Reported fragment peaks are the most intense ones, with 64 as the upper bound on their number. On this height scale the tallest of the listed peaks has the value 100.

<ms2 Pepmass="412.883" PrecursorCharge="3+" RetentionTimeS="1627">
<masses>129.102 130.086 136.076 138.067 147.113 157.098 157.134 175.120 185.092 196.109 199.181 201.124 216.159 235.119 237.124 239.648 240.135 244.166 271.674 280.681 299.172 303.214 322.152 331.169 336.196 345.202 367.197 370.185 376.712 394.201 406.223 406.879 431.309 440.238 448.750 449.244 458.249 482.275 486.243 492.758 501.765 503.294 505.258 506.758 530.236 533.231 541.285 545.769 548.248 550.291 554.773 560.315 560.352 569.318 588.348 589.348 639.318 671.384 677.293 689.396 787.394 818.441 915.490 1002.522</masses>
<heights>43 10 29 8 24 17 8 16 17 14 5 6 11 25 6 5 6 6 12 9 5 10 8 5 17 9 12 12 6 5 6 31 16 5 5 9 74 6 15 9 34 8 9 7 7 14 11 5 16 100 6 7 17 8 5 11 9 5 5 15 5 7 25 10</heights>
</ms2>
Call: HPSPEEEKRK
Probability: 99%
PTMs: none
Calculated mass: 1235.6258 Da
Protein: Small ribosomal subunit protein eS27 (RPS27, P42677)
Position in protein: 9-18
Precursor neutral mass: 1235.627 Da
Assignments:
ion	m/z
y1	147.113
y2	303.214
y3	431.309
y3++	216.159
y4	560.352
y4++	280.681
y5	689.396
y5++	345.202
y6	818.441
y7	915.490
y7++	458.249
y8	1002.522
y8++	501.765
y9++	550.291
y9+++	367.197
b2	235.119
b3	322.152
b5	548.248
b6	677.293
b9++	545.769
y1-H2O	129.102
y1-NH3	130.086
y4-H2O++	271.674
y5-H2O	671.384
y5-H2O++	336.196
y7-H2O++	449.244
y8-H2O++	492.758
y9-H2O++	541.285
b5-H2O	530.236
prec-H2O+++	406.879
internal PS-CO	157.098
internal PS	185.092

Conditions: Species of origin: Homo sapiens. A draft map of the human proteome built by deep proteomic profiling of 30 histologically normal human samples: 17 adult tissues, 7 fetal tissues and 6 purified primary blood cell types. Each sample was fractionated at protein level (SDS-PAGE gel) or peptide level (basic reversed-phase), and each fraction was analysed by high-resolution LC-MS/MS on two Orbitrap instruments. Recorded for this sample: clinical group: histologically normal; time: fetal; material: liver; extract: basic reversed-phase peptide fractionation; method: basic reversed-phase fractionation, LTQ Orbitrap Elite; fraction: 13. Fragmentation mode: HCD.